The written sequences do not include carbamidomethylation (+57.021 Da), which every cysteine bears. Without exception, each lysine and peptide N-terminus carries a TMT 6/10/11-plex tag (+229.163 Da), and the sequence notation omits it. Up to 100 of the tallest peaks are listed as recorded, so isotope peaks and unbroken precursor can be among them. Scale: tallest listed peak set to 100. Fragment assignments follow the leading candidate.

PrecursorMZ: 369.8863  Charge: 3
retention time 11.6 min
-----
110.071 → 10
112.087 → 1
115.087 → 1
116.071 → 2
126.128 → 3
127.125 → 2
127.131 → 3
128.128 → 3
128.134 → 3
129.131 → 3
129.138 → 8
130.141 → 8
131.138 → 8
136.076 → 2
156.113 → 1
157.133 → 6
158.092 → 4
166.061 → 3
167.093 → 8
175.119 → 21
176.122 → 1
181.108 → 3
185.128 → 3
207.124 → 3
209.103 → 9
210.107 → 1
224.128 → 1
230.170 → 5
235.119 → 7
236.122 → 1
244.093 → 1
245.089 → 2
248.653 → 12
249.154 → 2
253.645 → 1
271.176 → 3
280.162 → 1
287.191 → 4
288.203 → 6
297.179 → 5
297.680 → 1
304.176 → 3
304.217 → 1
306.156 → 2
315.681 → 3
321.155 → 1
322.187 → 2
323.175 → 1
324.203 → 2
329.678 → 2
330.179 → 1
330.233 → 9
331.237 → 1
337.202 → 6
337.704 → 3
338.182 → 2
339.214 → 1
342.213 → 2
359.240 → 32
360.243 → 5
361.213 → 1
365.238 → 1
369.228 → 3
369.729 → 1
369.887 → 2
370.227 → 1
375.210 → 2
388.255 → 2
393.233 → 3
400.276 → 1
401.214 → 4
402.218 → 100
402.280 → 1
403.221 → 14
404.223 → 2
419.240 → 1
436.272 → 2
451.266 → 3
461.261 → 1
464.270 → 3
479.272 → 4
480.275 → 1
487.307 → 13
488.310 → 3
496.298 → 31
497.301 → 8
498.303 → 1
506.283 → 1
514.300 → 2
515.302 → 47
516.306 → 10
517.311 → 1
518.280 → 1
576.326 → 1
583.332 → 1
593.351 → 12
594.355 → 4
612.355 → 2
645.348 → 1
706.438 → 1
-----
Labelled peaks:
402.218  b2
515.302  b3
359.240  y3
496.298  y4
175.119  y1
403.221  b2 13C
487.307  a3
593.351  y5
248.653  y4²⁺
516.306  b3 13C
110.071  imm H
209.103  int(HA)
130.141  reporter
129.138  reporter
131.138  reporter
497.301  y4 13C
235.119  int(PH)
157.133  int(AI-CO)
288.203  y2
297.179  y5²⁺
360.243  y3 13C
230.170  intact tag
479.272  y4-NH3
594.355  y5 13C
158.092  y1-NH3
287.191  b1
128.134  reporter
185.128  int(AI)
127.131  reporter
488.310  a3 13C
271.176  y2-NH3
129.131  reporter
128.128  reporter
126.128  reporter
181.108  int(HA-CO)
207.124  int(PH-CO)
612.355  b4
249.154  y4²⁺ 13C
342.213  y3-NH3
127.125  reporter
322.187  int(HAI)
369.887  p³⁺
375.210  b5²⁺
306.156  int(PHA)
404.223  b2 13C2
297.680  y5²⁺ 13C
112.087  imm R-NH3
576.326  y5-NH3
176.122  y1 13C
480.275  y4-NH3 13C
517.311  b3 13C2
419.240  int(LPHA)
498.303  y4 13C2
210.107  int(HA) 13C
236.122  int(PH) 13C
706.438  y6
Proposed peptides:
* GDLPHAIR: 0.99
Chemical formula: C46[13C]4H83N14[15N]O13; Monoisotopic mass: 1106.6399 Da; Precursor error: -2.6 ppm; Backbone bonds with an ion: 7 of 7; Precursor neutral mass: 1106.637 Da; Residues whose order the peaks leave open: none

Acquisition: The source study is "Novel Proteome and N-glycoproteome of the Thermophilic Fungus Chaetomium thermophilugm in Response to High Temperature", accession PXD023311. Biological source: Thermochaetoides thermophila. Protease: trypsin. The instrument in this experiment was Q Exactive Plus; ions were fragmented by HCD.